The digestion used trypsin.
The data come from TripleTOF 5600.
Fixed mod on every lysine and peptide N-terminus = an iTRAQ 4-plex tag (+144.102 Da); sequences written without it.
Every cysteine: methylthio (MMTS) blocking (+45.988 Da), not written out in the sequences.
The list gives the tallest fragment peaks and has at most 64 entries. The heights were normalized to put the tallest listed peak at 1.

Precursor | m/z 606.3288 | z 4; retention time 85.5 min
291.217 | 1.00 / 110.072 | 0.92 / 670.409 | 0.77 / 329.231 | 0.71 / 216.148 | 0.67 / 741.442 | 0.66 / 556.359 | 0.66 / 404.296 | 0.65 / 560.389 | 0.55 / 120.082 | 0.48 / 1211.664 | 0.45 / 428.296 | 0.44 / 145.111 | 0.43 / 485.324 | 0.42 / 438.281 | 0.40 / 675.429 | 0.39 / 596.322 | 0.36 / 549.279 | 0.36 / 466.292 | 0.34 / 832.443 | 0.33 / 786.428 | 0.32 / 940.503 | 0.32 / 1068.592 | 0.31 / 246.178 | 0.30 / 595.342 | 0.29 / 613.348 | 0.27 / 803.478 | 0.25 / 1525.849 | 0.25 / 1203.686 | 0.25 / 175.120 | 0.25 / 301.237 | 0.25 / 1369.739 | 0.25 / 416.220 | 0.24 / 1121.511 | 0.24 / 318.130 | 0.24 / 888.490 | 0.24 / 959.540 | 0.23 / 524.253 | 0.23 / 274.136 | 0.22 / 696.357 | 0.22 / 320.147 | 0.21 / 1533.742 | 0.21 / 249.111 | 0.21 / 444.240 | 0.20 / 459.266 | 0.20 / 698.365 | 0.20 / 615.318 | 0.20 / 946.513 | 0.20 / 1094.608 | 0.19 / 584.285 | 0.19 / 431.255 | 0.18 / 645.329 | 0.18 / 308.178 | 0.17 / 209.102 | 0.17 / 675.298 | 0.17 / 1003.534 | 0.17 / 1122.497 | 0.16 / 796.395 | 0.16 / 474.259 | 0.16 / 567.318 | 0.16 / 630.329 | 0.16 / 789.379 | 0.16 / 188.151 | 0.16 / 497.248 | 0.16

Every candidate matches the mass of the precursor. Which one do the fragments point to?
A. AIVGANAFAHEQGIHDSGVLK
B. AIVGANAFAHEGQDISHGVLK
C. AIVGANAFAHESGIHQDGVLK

AIVGANAFAHESGIHQDGVLK, listed as C. Count of matched b and y ions: 12 for A, 12 for B and 14 for C.

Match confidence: 99%
Interpreted peaks: 291.217 y1 | 110.072 Imm-H | 670.409 b6 | 329.231 b2 | 216.148 b1 | 741.442 b7 | 556.359 b5 | 404.296 y2 | 560.389 y4 | 120.082 Imm-F | 1211.664 parent++ | 428.296 b3 | 145.111 tag ion | 485.324 b4 | 675.429 y5 | 832.443 y14-H2O++ | 803.478 y6 | 301.237 a2 | 888.490 b8 | 959.540 b9 | 188.151 a1